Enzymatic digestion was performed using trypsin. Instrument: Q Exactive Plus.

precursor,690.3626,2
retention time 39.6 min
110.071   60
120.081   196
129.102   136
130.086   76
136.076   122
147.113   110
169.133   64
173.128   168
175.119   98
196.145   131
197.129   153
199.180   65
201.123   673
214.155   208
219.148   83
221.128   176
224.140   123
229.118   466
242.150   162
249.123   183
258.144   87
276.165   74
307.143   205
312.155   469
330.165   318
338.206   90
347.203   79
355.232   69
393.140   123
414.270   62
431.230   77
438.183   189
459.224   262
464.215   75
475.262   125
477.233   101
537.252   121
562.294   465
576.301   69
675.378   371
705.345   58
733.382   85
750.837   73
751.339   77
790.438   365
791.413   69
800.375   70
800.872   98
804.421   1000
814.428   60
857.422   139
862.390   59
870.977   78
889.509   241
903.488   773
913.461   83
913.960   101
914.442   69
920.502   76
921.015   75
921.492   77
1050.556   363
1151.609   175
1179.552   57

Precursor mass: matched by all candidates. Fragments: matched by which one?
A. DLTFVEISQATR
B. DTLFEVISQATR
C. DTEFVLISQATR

Option A. Counting the matched b and y ions gives 15 for A, 11 for B and 7 for C.

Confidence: 0.99
Matched peaks:
y1 175.119
y2 276.165
y3 347.203
y4 475.262
y5 562.294
y6 675.378
y7 804.421
y8 903.488
y9 1050.556
y10 1151.609
b2 229.118
b3 330.165
b4 477.233
b5 576.301
b6 705.345
b3-H2O 312.155
b4-H2O 459.224
a2 201.123
internal TF-CO 221.128
internal TF 249.123
immonium F 120.081